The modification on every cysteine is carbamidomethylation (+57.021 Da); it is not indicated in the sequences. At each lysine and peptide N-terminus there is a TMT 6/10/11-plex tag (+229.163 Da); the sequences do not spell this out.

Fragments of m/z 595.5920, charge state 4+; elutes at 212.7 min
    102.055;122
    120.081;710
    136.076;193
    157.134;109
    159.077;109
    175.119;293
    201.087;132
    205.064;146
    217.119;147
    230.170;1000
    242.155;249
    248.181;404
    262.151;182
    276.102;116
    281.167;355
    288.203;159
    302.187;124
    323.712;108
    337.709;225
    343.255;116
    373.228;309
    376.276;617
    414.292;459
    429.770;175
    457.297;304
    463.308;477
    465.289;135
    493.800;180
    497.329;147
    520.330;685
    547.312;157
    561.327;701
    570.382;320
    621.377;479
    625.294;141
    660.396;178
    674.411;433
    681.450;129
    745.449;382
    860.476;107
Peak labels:
ion	m/z
imm. E	102.06
cleaved tag	230.17
AGM[+15.9949] internal	276.10
y4-H2O²⁺	302.19
b1	343.26
y1	376.28
b2	414.29
y2	463.31
b3-CH4SO	497.33
y3	520.33
b3	561.33
y4	621.38
b4	674.41
b5-CH4SO	681.45
b5	745.45
Likeliest peptide: LAM[+15.9949]IAIAGM[+15.9949]VVQEGITGSK (almost certain, 99%)
Elemental formula: C98[13C]8H185N23[15N]2O31S2; Theoretical neutral mass: 2378.3319 Da; Mass error: +2.9 ppm; Backbone bonds with an ion: 9 of 18; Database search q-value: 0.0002; Order taken from the database: I6-I15

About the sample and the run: Biological source: Emiliania huxleyi. Proteolytic enzyme: trypsin. Run on Q Exactive HF, fragmented with HCD.